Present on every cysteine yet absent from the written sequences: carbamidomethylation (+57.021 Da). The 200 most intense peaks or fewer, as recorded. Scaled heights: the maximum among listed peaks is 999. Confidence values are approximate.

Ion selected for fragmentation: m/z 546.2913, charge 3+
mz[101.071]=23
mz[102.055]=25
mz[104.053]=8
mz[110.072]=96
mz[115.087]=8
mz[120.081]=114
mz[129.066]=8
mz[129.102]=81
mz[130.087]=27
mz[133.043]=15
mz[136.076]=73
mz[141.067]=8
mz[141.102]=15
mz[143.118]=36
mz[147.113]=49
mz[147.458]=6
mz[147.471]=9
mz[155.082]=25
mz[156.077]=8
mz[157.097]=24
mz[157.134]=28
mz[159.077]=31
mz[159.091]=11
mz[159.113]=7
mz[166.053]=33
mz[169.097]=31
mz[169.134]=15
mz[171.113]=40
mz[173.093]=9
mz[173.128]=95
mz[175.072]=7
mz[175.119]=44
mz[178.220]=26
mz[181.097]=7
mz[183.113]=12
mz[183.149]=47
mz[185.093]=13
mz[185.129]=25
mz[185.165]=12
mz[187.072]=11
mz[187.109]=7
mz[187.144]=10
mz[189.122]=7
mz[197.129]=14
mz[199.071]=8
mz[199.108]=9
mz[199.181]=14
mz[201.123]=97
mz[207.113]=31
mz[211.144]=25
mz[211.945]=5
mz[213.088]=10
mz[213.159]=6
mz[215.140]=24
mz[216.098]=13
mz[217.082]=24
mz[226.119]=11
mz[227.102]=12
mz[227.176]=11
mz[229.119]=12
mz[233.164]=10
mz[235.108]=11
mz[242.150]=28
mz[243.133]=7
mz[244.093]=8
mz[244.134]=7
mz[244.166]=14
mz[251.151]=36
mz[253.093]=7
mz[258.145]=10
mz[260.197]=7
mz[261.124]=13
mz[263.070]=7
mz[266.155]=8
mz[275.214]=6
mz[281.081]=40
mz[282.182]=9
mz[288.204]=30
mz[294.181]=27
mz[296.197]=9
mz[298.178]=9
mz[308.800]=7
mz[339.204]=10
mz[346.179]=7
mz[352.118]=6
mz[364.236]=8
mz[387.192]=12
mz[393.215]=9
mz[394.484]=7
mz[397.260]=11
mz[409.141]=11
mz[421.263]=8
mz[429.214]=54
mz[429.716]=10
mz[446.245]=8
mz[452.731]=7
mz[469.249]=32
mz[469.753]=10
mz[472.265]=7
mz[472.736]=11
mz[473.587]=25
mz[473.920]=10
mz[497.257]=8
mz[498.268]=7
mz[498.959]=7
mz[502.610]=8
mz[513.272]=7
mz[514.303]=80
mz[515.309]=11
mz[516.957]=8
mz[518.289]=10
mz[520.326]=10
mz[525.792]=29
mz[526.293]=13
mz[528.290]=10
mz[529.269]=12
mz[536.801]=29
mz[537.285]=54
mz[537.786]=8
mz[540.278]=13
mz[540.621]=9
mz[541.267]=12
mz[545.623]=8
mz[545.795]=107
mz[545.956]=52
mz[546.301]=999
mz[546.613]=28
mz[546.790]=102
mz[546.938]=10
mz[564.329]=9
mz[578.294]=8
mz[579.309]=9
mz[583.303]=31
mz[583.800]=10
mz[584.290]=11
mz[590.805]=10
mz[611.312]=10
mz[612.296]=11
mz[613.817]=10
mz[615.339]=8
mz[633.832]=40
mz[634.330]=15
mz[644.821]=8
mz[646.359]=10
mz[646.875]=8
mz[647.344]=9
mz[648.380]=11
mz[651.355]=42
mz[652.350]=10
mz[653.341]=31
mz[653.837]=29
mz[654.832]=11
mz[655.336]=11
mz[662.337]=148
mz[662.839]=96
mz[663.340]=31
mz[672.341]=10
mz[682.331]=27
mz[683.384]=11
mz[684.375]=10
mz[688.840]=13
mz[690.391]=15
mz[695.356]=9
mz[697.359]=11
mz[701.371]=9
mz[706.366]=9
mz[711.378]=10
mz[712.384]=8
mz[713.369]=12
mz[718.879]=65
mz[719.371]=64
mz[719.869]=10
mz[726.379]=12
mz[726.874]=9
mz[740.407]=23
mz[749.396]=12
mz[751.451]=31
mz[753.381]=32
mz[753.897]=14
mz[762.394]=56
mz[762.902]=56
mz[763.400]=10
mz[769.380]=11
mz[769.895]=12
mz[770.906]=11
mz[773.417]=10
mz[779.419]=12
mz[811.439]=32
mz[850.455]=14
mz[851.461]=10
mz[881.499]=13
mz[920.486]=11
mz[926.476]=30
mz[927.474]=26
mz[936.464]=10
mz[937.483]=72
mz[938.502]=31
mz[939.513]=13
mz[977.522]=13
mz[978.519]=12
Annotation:
immonium Q: 101.07
immonium E: 102.06
immonium H: 110.07
a2: 173.13
y1: 175.12
b2-H2O: 183.11
b2: 201.12
int SIG: 258.15
y2: 288.20
b3-H2O: 296.20
int IGTD: 387.19
y8^2+: 469.25
y8^2+ 13C: 469.75
y4: 514.30
y4 13C: 515.31
y9^2+: 525.79
y9^2+ 13C: 526.29
precursor-NH3^3+: 540.62
precursor^3+: 546.30
y10^2+: 583.30
y10^2+ 13C: 583.80
y11^2+: 633.83
y11^2+ 13C: 634.33
y5: 651.36
y5 13C: 652.35
y12-H2O^2+: 653.34
y12-H2O^2+ 13C: 653.84
y12^2+: 662.34
y12^2+ 13C: 662.84
y12^2+ 13C2: 663.34
y13^2+: 718.88
y13^2+ 13C: 719.37
y13^2+ 13C2: 719.87
y14-H2O^2+: 753.38
y14^2+: 762.39
y14^2+ 13C: 762.90
y14^2+ 13C2: 763.40
y6: 779.42
y7: 850.46
y7 13C: 851.46
y8: 937.48
y8 13C: 938.50
y8 13C2: 939.51
Hits:
1) LSIGTDISAQHPELR [90%]
Mods: none; Precursor error: -3.6 ppm; Explained intensity: 49%; Cleavages seen: 13 of 14; Cleavage: one end was not made by the enzyme; Order taken from the database: P12-E13

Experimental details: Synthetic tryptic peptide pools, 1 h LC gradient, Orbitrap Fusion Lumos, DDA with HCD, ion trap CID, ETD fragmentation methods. Experimental condition: run type: standard; material: synthetic tryptic peptide pool. Fragmentation was carried out by HCD. The peptides are synthetic standards.